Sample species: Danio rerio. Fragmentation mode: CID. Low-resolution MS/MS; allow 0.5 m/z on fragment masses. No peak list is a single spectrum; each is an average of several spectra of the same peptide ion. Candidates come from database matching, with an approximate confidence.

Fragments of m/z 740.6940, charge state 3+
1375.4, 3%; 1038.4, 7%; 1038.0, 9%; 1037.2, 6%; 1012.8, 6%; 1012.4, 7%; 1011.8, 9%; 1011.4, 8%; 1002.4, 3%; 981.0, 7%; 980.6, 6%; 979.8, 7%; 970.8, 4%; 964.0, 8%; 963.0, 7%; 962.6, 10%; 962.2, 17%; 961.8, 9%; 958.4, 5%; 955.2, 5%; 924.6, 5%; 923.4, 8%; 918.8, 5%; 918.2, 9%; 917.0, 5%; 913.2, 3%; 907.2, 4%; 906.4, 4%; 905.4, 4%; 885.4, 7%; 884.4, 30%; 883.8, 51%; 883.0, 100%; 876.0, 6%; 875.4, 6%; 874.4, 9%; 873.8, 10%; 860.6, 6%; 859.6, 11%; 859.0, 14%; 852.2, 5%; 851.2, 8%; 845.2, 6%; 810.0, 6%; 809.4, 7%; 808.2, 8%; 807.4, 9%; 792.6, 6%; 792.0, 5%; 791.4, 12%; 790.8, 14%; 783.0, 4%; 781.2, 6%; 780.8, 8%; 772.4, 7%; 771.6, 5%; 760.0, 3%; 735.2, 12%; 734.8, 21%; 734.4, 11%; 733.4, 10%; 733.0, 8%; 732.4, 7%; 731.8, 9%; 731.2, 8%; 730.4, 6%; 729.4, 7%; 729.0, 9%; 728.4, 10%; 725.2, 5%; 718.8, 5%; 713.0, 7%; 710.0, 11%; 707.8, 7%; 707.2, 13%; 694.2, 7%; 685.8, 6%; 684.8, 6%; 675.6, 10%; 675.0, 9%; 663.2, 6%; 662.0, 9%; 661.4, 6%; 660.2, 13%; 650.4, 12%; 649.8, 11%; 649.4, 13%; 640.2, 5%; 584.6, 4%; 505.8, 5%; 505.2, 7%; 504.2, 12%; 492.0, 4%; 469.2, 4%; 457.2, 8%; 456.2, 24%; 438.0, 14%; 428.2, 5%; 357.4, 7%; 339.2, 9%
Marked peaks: y4 = 504.2, y6 +GV = 660.2, y7 +M[Oxidation] = 807.4, y8 +V = 906.4, y11(2+) +PM[Oxidation]F = 649.4, y12(2+) +A = 684.8, y14(2+) +PD = 790.8, y16(2+) +PS = 883.0, y17(2+) +A = 918.2, y18(2+) +S = 962.2, y19(2+) +V = 1011.8, b5 = 456.2, b10 = 923.4, b14(2+) = 707.2, b17(2+) +M[Oxidation]GV = 859.0, y13-H2O(2+) = 733.4, prec-H2O(3+) = 734.8, b5 13C = 457.2, b10 13C = 924.6
Sequence: VVVSAPSPDAPM[Oxidation]FVM[Oxidation]GVNQDK
Estimated probability: 99%
Mods: oxidation on M12 and oxidation on M15 | Elemental formula: C96H154N24O32S2 | Monoisotopic mass: 2219.0602 Da | Matched intensity: 33% | Species: Danio rerio | Residues the ladder does not order: P6-S7, P8-D9, P11-F13, G16-V17, N18-K21